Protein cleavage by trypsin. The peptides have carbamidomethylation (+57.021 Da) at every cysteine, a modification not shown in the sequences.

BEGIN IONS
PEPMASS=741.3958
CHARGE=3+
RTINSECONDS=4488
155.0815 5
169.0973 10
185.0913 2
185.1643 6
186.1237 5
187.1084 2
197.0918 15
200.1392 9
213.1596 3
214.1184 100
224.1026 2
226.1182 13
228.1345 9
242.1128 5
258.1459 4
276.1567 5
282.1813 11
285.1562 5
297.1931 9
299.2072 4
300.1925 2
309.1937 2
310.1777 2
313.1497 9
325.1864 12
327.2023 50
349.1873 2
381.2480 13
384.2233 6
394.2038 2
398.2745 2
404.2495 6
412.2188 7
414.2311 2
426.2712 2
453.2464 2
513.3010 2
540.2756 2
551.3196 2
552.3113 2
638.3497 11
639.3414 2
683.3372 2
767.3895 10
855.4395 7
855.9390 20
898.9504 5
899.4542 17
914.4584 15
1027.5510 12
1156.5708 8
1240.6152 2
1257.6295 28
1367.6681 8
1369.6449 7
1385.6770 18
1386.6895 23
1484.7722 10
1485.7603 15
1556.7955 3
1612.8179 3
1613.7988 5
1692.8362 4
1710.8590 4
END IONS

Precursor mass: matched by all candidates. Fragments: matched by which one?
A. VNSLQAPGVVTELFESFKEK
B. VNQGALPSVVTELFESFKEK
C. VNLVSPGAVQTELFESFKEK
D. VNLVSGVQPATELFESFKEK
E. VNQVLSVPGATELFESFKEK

Option C. Per candidate, the matched b and y ions number 11 for A, 10 for B, 18 for C, 15 for D and 11 for E.

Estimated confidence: 99%
Peak assignments:
214.1184  b2
327.2023  b3
1257.6295  y10
1386.6895  y11 M+1
1385.6770  y11
197.0918  b2-NH3
914.4584  y7
226.1182  PGA internal
325.1864  PGAV internal
1027.5510  y8
638.3497  y5
282.1813  LVS-H2O internal
767.3895  y6
169.0973  VS-H2O internal
1484.7722  y12
313.1497  SPGA internal
228.1345  NL internal
200.1392  NL-CO internal
1367.6681  y11-H2O
1156.5708  y9
855.4395  y15 2+
185.1643  LV-CO internal
404.2495  y3
276.1567  y2
155.0815  PG internal
242.1128  SPG internal
186.1237  a2
898.9504  y16 2+
1692.8362  y15-NH3
258.1459  y2-H2O
299.2072  a3
213.1596  LV internal
1612.8179  y14
426.2712  b4
453.2464  PGAVQ internal
398.2745  a4
414.2311  NLVS internal
309.1937  b3-H2O
310.1777  b3-NH3
1240.6152  y10-NH3
187.1084  VS internal
300.1925  LVS internal
185.0913  SP internal
551.3196  y4
513.3010  b5
224.1026  SPG-H2O internal